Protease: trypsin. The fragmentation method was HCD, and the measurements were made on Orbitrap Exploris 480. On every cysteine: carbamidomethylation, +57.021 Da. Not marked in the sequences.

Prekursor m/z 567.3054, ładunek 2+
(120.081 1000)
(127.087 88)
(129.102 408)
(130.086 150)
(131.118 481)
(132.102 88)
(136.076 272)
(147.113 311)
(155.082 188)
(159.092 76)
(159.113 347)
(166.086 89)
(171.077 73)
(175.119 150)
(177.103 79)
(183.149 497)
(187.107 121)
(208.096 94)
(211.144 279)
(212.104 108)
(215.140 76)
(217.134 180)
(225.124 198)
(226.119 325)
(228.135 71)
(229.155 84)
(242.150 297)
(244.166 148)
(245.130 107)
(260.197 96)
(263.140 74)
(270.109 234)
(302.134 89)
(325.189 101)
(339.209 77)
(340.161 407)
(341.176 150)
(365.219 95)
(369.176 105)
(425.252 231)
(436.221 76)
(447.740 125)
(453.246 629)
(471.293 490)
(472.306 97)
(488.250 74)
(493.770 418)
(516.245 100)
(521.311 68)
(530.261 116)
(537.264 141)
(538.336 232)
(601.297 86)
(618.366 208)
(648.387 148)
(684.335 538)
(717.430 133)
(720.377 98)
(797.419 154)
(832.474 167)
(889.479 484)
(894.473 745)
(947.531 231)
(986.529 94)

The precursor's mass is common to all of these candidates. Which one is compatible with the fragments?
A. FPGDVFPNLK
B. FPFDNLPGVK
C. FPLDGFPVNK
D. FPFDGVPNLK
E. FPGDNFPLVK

A

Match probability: 0.99
Fragment assignments:
120.081  F immonium
471.293  y4
889.479  y8
493.770  y9++
129.102  y1-H2O
147.113  y1
270.109  int(PGD)
618.366  y5
217.134  a2
130.086  y1-NH3
717.430  y6
245.130  b2
369.176  int(PGDV)
325.189  int(PNL)
516.245  b5
260.197  y2
986.529  y9
488.250  a5